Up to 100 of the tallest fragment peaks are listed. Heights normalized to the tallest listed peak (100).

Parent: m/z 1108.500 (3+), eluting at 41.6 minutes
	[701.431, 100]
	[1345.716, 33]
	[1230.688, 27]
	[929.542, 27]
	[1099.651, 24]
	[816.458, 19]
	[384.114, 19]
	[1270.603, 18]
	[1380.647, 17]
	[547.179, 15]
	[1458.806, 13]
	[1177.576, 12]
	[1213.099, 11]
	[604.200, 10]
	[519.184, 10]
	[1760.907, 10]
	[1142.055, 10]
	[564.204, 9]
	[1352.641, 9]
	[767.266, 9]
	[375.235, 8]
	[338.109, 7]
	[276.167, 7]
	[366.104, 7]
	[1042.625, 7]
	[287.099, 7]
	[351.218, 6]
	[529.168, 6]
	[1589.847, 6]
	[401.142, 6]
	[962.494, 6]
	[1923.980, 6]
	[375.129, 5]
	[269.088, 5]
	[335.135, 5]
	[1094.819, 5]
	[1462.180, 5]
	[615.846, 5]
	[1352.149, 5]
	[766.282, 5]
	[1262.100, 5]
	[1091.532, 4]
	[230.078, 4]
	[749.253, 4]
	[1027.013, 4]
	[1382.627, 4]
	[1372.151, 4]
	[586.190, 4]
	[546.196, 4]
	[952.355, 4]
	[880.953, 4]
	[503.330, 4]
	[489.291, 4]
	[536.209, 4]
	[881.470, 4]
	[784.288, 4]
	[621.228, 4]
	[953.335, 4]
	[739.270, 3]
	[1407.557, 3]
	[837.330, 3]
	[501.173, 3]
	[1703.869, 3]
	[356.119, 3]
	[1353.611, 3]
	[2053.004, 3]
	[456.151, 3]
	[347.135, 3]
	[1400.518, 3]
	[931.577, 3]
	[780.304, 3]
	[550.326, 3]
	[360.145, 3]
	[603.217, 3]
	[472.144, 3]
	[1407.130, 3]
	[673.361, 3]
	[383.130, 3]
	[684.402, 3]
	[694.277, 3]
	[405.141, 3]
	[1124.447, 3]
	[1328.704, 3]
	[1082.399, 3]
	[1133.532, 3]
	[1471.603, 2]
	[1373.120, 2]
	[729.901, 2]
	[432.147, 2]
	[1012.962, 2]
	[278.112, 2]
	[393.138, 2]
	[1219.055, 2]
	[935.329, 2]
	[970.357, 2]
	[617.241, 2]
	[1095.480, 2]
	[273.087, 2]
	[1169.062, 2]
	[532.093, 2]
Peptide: GGDGNYGYN[Deamidated]AATEEYGNMIDMGILDPTKVTR (0.98)
Mods: deamidation on N9
Molecular formula: C141H215N37O52S2
Calculated mass: 3322.4758 Da
Backbone bonds with an ion: 26 of 30
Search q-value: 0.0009
Observed mass: 3322.478 Da
Fragment ions: 230.078 (b(3)), 269.088 (b(4)-H2O), 276.167 (y(2)), 278.112 (internal NY), 287.099 (b(4)), 335.135 (internal GNY), 351.218 (y(6)++), 375.235 (y(3)), 383.130 (b(5)-H2O), 384.114 (b(5)-NH3), 401.142 (b(5)), 503.330 (y(4)), 536.209 (a(6)), 546.196 (b(6)-H2O), 547.179 (b(6)-NH3), 550.326 (y(10)++), 564.204 (b(6)), 603.217 (b(7)-H2O), 604.200 (b(7)-NH3), 615.846 (y(11)++), 621.228 (b(7)), 673.361 (y(12)++), 684.402 (y(6)-NH3), 701.431 (y(6)), 729.901 (y(13)++), 766.282 (b(8)-H2O), 767.266 (b(8)-NH3), 784.288 (b(8)), 816.458 (y(7)), 880.953 (y(16)++), 929.542 (y(8)), 952.355 (b(10)-H2O), 953.335 (b(10)-NH3), 962.494 (y(17)++), 970.357 (b(10)), 1027.013 (y(18)++), 1042.625 (y(9)), 1091.532 (y(19)++), 1099.651 (y(10)), 1133.532 (y(20)-NH3++), 1142.055 (y(20)++), 1169.062 (y(21)-NH3++), 1177.576 (y(21)++), 1213.099 (y(22)++), 1230.688 (y(11)), 1262.100 (y(23)-NH3++), 1270.603 (y(23)++), 1328.704 (y(12)-NH3), 1345.716 (y(12)), 1352.149 (y(24)++), 1352.641 (y(24)++ isotope), 1372.151 (y(25)-NH3++), 1380.647 (y(25)++), 1400.518 (b(14)), 1458.806 (y(13)), 1462.180 (y(26)++), 1589.847 (y(14)), 1703.869 (y(15)), 1760.907 (y(16)), 1923.980 (y(17)), 2053.004 (y(18))

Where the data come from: The digesting enzyme was trypsin. The peptide ions were fragmented by HCD; the mass spectrometer was Q Exactive.